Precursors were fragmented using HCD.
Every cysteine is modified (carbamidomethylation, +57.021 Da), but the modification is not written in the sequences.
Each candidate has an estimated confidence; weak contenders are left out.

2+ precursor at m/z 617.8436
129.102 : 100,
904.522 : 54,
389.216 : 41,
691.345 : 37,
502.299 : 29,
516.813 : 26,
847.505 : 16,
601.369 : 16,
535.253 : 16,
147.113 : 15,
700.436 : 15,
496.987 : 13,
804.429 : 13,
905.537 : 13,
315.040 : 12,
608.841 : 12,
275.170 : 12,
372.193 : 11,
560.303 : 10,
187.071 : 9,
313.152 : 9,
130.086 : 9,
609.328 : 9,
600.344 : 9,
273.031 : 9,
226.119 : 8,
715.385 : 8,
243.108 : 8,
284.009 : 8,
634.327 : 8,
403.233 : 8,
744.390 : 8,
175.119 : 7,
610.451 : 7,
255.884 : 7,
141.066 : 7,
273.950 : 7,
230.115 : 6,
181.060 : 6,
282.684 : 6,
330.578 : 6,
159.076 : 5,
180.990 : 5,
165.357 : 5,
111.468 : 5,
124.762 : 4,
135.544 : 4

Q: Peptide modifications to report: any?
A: No modifications to list.

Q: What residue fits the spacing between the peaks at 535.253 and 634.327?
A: Measured gap 99.074 versus residue mass 99.068: a match to valine (V).

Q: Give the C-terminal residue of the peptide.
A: That is lysine (K).

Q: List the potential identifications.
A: SDKGFVVINQK
Certainty: 99%

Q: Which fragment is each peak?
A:
* 129.102 = y1-H2O
* 904.522 = y8
* 389.216 = y3
* 502.299 = y4
* 516.813 = y9²⁺
* 847.505 = y7
* 601.369 = y5
* 535.253 = b5
* 147.113 = y1
* 700.436 = y6
* 608.841 = precursor-H2O²⁺
* 275.170 = y2
* 372.193 = y3-NH3
* 313.152 = b3-H2O
* 130.086 = y1-NH3
* 609.328 = precursor-NH3²⁺
* 715.385 = b7-H2O
* 243.108 = internal NQ
* 634.327 = b6
* 403.233 = internal GFVV